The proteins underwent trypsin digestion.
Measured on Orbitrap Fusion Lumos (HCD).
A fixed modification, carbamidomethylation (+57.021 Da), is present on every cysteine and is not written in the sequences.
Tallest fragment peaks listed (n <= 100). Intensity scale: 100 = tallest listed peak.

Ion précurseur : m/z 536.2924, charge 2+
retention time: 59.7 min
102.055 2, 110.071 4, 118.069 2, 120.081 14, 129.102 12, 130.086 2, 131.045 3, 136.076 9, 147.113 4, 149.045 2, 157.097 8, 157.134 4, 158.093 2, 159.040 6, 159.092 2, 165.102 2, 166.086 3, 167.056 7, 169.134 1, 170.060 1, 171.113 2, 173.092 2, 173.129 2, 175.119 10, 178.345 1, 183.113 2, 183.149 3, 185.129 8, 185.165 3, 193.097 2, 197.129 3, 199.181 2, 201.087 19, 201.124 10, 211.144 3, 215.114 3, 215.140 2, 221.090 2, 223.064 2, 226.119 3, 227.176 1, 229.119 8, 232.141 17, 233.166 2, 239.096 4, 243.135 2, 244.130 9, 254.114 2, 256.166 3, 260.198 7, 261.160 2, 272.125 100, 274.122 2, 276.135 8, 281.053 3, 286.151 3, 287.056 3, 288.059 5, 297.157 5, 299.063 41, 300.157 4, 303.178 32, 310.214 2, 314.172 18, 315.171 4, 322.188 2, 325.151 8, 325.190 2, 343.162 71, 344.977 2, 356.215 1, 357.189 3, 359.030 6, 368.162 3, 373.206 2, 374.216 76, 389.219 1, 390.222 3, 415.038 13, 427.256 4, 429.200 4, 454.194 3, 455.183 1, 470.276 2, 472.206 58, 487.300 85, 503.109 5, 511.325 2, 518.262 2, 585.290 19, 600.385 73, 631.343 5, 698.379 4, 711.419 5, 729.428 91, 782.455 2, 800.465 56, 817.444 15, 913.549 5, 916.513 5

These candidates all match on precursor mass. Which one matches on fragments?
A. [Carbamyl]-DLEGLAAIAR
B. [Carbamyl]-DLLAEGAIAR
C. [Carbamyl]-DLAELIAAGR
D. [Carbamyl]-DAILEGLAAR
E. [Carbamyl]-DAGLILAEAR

(C)
The counts of b and y ions that match are 5 for A, 7 for B, 15 for C, 7 for D and 3 for E.

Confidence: 0.90
Peak assignments: {"immonium E": 102.055, "a1": 131.045, "internal LA-CO": 157.134, "y1-NH3": 158.093, "b1": 159.040, "internal AE-CO": 173.092, "y1": 175.119, "internal LA": 185.129, "internal LI-CO": 199.181, "internal AE": 201.087, "y2-NH3": 215.114, "internal EL-CO": 215.140, "internal LI": 227.176, "y2": 232.141, "internal EL": 243.135, "a2": 244.130, "b2-H2O": 254.114, "internal IAA": 256.166, "b2": 272.125, "y3-NH3": 286.151, "y3": 303.178, "internal LAE": 314.172, "a3": 315.171, "b3-H2O": 325.151, "b3": 343.162, "y7-H2O²⁺": 356.215, "y4-NH3": 357.189, "y4": 374.216, "internal LAEL": 427.256, "b4-H2O": 454.194, "y5-NH3": 470.276, "b4": 472.206, "y5": 487.300, "b5": 585.290, "y6": 600.385, "b6": 698.379, "y7-H2O": 711.419, "y7": 729.428, "y8-H2O": 782.455, "y8": 800.465, "y9": 913.549}